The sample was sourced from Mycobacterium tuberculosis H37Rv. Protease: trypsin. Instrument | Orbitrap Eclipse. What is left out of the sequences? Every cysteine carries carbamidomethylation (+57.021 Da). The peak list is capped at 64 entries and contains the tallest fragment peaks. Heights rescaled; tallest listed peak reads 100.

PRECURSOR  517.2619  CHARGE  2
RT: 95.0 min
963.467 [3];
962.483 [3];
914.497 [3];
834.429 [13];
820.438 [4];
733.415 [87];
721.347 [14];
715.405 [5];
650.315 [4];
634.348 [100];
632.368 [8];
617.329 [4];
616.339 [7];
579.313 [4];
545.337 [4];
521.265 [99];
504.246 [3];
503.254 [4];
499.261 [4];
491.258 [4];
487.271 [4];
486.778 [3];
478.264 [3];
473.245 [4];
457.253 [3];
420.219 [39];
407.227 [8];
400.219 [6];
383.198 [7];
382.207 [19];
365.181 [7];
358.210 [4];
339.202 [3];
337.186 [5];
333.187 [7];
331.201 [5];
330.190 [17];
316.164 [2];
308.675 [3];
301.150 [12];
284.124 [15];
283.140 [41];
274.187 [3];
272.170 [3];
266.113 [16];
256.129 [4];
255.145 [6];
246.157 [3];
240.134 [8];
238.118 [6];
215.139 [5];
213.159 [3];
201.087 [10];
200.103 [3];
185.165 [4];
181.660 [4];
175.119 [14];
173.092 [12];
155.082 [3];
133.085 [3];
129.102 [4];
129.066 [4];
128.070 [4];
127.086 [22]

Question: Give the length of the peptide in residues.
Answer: 11 residues long.

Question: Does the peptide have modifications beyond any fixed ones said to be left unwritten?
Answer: No, nothing to report.

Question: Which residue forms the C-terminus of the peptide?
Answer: Residue: arginine (R).

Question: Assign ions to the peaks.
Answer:
175.119	y1
274.187	y2
545.337	y5
632.368	y6
733.415	y7
962.483	y10
129.066	b2
715.405	y7-H2O
358.210	y7-H2O++

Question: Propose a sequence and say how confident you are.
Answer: AGGDTSTLGVR (90%)